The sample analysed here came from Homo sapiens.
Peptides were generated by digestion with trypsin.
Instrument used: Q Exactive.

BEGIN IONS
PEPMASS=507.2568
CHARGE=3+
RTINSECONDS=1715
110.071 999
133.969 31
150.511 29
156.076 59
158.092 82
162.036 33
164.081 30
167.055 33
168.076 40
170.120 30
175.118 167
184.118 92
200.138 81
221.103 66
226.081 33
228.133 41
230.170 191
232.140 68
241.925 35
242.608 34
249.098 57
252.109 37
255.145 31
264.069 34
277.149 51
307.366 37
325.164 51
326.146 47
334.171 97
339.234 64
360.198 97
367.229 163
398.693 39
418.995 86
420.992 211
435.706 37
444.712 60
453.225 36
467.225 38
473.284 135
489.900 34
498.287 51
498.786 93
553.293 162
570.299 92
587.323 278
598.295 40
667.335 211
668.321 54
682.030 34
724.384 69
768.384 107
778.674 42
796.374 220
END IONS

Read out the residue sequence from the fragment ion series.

Precursor at m/z 507.2568 and 3+, hence neutral mass 1518.749 Da.

y series, C-terminal residue first, counted from water plus a proton (19.018):
y1 175.118: +156.100 = R
y2 232.140: +57.022 = G
y3 360.198: +128.058 = Q
y4 473.284: +113.086 = L/I
y5 587.323: +114.039 = N
y6 724.384: +137.061 = H
MH+ - last y ion: 795.37 = unidentified residues

b ions: N-terminus first, starting mass one proton (1.007):
b1 367.229: +366.222 = H with the terminal +229.16
b? 553.293: +186.064 = perhaps W, or A + D, or E + G (order unknown)
b? 667.335: +114.042 = N
b? 796.374: +129.039 = E

These singly charged ions give only part of the sequence: (+229.16)-H{186.064}NEHNLQGR. L is written for L/I.

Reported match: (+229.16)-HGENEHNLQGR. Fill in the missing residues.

GE accounts for the 186.064 gap (calc. 186.064).
Whole peptide: calculated 1518.749 Da, measured 1518.749.

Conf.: 99%
Assignments: H immonium = 110.071 | y1-17 = 158.092 | y1 = 175.118 | b1(2+) = 184.118 | internal NL-28 = 200.138 | internal NL = 228.133 | cleaved tag = 230.170 | y2 = 232.140 | internal HN = 252.109 | b3(2+) = 277.149 | b4-18(2+) = 325.164 | b4(2+) = 334.171 | a1 = 339.234 | y3 = 360.198 | b1 = 367.229 | b5(2+) = 398.693 | b6(2+) = 467.225 | y4 = 473.284 | b3 = 553.293 | y5-17 = 570.299 | y5 = 587.323 | b4 = 667.335 | y6 = 724.384 | a5 = 768.384 | b5 = 796.374